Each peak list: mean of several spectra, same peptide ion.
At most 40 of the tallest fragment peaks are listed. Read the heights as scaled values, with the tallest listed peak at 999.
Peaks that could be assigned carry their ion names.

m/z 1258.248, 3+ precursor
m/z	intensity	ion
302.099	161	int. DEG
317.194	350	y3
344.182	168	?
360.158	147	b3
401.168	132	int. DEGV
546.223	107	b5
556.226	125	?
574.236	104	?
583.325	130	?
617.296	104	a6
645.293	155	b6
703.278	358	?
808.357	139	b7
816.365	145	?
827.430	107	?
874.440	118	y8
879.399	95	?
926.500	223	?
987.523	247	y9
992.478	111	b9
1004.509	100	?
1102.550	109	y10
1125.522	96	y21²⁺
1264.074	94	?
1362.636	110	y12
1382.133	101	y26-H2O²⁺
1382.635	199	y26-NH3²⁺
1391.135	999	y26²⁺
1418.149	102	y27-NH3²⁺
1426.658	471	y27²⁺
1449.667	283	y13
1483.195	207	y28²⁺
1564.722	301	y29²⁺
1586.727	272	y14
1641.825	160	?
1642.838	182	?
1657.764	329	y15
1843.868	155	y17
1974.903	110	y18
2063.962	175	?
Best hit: MLDEGVYLAPSAFEAGFMSVAHSMEDINNTIDAAR [secure]
Calculated mass: 3771.7219 Da
Matched intensity: 72%
Cleavages seen: 17 of 34
Species: Escherichia coli
Residues whose order the peaks leave open: M1-D3, E4-G5, P10-E14, A15-F17, S19-V20, M24-E25, N28-D32, A33-R35

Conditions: Taxonomy: Escherichia coli. Fragmentation technique: HCD.